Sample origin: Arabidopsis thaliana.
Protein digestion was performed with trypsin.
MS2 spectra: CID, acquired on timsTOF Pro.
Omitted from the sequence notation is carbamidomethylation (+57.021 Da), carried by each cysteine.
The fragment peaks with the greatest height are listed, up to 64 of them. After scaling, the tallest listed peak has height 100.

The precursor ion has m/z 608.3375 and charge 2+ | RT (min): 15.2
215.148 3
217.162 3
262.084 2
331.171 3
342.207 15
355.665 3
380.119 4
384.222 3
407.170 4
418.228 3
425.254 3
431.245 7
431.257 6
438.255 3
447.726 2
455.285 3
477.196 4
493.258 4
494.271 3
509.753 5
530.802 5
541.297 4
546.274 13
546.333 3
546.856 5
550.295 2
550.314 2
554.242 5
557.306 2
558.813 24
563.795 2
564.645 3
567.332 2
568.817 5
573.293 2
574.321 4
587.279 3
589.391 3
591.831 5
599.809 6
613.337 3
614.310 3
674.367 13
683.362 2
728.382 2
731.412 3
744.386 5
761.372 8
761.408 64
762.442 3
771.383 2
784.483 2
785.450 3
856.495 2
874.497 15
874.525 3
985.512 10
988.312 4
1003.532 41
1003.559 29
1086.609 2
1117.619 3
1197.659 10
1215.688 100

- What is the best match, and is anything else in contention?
  1) VLEISKDQQR 0.99

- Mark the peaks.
  342.207: b3
384.222: b7-H2O++
431.245: y3
493.258: y8-H2O++
546.274: y4
550.295: y9-NH3++
558.813: y9++
674.367: y5
761.408: y6
785.450: b7
874.497: y7
985.512: y8-H2O
1003.532: y8
1215.688: prec

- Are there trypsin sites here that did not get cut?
  Missed after K6; count 1.